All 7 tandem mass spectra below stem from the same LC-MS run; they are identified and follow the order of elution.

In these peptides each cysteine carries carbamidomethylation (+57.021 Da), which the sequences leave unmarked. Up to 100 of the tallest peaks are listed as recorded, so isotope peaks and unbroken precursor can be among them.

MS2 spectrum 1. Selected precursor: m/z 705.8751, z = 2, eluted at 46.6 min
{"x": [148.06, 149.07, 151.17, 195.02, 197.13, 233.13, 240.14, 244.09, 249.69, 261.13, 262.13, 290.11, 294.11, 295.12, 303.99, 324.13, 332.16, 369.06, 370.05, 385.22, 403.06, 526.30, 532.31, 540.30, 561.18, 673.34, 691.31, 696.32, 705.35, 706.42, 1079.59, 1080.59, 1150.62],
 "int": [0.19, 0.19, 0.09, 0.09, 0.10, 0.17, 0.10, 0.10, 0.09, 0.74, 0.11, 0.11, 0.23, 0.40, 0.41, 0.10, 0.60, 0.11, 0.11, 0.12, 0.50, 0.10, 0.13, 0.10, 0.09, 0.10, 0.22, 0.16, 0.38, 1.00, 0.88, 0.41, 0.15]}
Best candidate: M[Oxidation]LAPASALNIHEK
How sure: 0.90
Chemical formula: C61H103N17O19S; Bonds covered: 3 of 12
Ions assigned: 1079.59 (y10), 261.13 (b2), 332.16 (b3), 1080.59 (y10 isotope), 233.13 (a2), 1150.62 (y11), 262.13 (b2 isotope), 240.14 (internal APA), 526.30 (y4), 197.13 (b2-CH4SO), 540.30 (y10++)

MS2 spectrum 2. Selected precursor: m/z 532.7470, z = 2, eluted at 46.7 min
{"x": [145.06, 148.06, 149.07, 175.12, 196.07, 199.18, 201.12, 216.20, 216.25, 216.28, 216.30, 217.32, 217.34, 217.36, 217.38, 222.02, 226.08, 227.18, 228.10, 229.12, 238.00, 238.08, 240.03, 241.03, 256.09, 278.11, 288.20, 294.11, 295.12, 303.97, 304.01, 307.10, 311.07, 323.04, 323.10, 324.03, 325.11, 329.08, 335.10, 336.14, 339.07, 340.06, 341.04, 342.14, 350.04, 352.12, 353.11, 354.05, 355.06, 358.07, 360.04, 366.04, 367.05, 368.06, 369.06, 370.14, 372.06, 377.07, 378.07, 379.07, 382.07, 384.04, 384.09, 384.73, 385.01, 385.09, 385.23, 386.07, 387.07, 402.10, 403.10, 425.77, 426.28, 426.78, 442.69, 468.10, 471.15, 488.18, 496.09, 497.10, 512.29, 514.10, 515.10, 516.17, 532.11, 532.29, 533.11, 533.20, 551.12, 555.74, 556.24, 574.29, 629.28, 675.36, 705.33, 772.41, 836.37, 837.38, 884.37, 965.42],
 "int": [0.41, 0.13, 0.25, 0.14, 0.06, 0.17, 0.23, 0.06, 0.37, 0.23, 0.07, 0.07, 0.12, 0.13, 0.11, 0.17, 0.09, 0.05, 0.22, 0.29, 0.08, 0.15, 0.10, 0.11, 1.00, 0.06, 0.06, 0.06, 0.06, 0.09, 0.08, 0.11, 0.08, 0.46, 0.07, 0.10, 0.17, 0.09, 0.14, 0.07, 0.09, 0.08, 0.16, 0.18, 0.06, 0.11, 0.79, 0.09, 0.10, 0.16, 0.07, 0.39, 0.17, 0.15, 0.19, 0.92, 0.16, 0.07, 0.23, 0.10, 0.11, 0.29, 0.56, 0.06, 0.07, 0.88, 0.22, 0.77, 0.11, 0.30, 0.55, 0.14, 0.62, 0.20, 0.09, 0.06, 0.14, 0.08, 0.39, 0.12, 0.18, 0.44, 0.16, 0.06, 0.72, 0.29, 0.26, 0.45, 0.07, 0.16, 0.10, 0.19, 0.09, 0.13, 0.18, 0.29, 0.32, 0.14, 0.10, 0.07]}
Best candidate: VEMMGLNDR
How sure: 0.90
Chemical formula: C42H73N13O15S2; Bonds covered: 5 of 8
Ions assigned: 836.37 (y7), 229.12 (b2), 201.12 (a2), 574.29 (y5), 705.33 (y6), 175.12 (y1), 837.38 (y7 isotope), 965.42 (y8)
Probably co-isolated: SQHHHEQPEFVPYSHLR (4+), giving 288.20 (y2), 512.29 (y4), 675.36 (y5), 772.41 (y6), 884.37 (b7)

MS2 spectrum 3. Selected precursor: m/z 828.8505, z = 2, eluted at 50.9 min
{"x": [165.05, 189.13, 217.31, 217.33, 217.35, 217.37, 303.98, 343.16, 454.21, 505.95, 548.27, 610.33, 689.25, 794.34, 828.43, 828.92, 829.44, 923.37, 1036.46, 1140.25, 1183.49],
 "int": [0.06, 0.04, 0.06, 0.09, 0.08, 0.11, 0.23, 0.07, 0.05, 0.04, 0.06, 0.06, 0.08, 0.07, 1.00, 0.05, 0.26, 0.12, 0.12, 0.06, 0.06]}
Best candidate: LDNMM[Oxidation]IEMDGTENK
How sure: 0.85
Chemical formula: C65H109N17O27S3; Bonds covered: 6 of 13
Ions assigned: 923.37 (y8), 1036.46 (y9), 794.34 (y7), 343.16 (b3), 1183.49 (y10), 548.27 (y5)

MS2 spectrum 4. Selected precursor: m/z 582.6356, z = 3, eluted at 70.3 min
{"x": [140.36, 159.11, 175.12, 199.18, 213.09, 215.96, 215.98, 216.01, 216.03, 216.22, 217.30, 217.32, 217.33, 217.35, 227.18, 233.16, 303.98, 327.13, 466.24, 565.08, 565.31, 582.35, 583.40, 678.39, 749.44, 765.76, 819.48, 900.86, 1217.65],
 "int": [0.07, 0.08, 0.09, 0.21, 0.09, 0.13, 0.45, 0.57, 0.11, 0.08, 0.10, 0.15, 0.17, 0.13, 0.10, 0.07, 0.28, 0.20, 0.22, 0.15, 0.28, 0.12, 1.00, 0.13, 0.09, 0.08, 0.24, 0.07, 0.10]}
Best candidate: LIPDNPAEM[Oxidation]ALVYQR
How sure: 0.90
Chemical formula: C77H124N20O24S; Bonds covered: 6 of 14
Ions assigned: 565.31 (y4), 466.24 (y3), 199.18 (a2), 327.13 (internal PDN), 678.39 (y5), 227.18 (b2), 175.12 (y1), 749.44 (y6)

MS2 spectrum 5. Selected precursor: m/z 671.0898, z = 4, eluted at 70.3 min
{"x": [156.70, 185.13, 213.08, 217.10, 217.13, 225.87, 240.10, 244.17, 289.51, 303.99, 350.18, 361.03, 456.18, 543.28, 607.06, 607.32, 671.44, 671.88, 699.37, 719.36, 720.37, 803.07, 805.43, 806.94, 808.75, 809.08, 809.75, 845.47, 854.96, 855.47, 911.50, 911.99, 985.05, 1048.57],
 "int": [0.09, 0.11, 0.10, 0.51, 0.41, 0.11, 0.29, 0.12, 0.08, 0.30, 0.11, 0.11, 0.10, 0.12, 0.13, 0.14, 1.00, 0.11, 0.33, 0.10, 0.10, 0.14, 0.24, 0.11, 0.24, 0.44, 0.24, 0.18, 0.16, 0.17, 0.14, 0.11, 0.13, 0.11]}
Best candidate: EQPDNEFLVSSHIHLHVPEGATPK
How sure: 0.90
Chemical formula: C119H181N33O38; Bonds covered: 7 of 23
Ions assigned: 809.08 (y22+++ isotope), 699.37 (y7), 240.10 (b2-H2O), 808.75 (y22+++), 805.43 (y15++), 855.47 (y16++ isotope), 854.96 (y16++), 911.50 (y17++), 244.17 (y2), 350.18 (y7++), 1048.57 (y10), 456.18 (internal PDNE)

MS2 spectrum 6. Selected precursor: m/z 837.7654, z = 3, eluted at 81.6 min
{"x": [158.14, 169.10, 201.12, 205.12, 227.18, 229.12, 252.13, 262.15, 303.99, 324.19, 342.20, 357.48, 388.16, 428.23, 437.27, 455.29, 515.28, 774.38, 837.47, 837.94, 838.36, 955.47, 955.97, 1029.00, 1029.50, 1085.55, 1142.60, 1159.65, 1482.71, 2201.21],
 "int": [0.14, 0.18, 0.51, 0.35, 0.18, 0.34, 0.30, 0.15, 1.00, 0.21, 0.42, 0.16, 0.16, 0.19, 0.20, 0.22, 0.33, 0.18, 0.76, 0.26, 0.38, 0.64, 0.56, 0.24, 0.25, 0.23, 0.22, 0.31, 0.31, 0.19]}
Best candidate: EVLLFPAMKPEDNKPAAPAEGTSV
How sure: 0.90
Chemical formula: C112H179N27O36S; Bonds covered: 6 of 23
Ions assigned: 955.47 (y19++), 955.97 (y19++ isotope), 201.12 (a2), 342.20 (b3), 205.12 (y2), 229.12 (b2), 515.28 (b9++), 1482.71 (y15), 1029.50 (y20++ isotope), 1029.00 (y20++), 1085.55 (y21++), 455.29 (b4), 324.19 (b3-H2O), 437.27 (b4-H2O), 169.10 (internal PA), 227.18 (internal LL)

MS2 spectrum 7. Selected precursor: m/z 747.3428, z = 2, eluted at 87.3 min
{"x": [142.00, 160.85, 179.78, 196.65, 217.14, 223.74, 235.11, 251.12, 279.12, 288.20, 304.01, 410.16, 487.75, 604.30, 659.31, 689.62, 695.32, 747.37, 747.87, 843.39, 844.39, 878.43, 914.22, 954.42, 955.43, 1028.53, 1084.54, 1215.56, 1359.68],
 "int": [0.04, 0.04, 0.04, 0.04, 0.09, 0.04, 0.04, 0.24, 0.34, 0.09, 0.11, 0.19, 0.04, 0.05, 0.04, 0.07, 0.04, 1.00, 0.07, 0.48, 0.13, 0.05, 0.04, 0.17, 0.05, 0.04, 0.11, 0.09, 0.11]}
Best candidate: MFMIQPSSFYDK
How sure: 0.90
Chemical formula: C69H100N14O19S2; Bonds covered: 4 of 11
Ions assigned: 843.39 (y7), 279.12 (b2), 251.12 (a2), 410.16 (b3), 954.42 (y8-NH3), 844.39 (y7 isotope), 1084.54 (y9), 1215.56 (y10), 955.43 (y8-NH3 isotope), 659.31 (y5), 235.11 (internal SF)

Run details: The origin of the sample is Danio rerio. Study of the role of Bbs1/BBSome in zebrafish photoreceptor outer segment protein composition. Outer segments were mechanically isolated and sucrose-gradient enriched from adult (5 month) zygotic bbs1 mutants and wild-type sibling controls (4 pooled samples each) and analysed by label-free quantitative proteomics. The sample: material: photoreceptor outer segments (retina); genotype: bbs1 knockout; time: adult, 5 months; extract: sucrose gradient enriched outer segments. Digestion enzyme: trypsin. Data were collected with HCD fragmentation on Q Exactive HF.